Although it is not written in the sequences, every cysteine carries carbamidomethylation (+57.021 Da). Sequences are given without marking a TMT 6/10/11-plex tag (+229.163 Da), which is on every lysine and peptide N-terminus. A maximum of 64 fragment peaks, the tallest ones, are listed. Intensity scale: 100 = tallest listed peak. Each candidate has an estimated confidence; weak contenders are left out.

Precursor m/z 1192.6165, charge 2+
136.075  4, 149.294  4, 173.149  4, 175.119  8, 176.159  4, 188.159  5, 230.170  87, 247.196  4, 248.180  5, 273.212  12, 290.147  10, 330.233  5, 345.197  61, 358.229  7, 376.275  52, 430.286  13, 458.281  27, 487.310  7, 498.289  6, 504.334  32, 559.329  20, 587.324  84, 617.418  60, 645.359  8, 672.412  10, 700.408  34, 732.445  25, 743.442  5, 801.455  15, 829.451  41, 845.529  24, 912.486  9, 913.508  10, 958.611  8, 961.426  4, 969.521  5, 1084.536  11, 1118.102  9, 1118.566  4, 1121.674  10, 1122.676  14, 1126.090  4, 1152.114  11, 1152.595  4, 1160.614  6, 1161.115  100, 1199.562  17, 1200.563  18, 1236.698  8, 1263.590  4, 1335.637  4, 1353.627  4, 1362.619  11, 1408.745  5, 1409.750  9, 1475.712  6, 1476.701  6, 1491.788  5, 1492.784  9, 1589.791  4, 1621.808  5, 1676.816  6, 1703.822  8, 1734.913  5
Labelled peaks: y1 +K 376.275 | y2 +Q 504.334 | y3 +L 617.418 | y4 +D 732.445 | y5 +L 845.529 | y6 +I 958.611 | y7 +Y 1121.674 | y8 +D 1236.698 | y10 +GD 1408.745 | b1 +D 345.197 | b2 +L 458.281 | b3 +E 587.324 | b4 +L 700.408 | b5 +E 829.451 | y2-NH3 487.310 | y11-CH4SO 1491.788 | b6-CH4SO 912.486 | b8-CH4SO 1084.536 | b9-CH4SO 1199.562 | b10-CH4SO 1362.619 | b11-CH4SO 1475.712 | b13-CH4SO 1703.822 | a2 430.286 | a3 559.329 | a4 672.412 | a5 801.455 | precursor-CH4SO 2+ 1160.614 | Imm-Y 136.075 | tag ion 230.170 | y7 M+1 1122.676 | b9-CH4SO M+1 1200.563 | y11-CH4SO M+1 1492.784
Possible peptides:
- DLELEM(ox)GDDYILDLQK | 0.99
Modified residues: oxidation on M6
Precursor error: -2.1 ppm
Share of listed intensity explained: 72%
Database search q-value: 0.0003
Neutral mass: 2383.218 Da
Order not fixed by the main ion series: G7-D8

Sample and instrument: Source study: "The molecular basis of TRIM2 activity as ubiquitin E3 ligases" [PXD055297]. Organisms in this study: Homo sapiens and Mus musculus. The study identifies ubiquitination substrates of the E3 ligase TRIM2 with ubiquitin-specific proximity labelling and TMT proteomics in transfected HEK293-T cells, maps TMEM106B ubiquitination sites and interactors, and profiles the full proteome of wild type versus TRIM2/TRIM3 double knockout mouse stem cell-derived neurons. Recorded for this sample: method: TMT isobaric labelling, high pH reversed-phase fractionation, nanoLC-MS/MS DDA; fraction: fraction 10. enzyme=trypsin. Fragmented by HCD.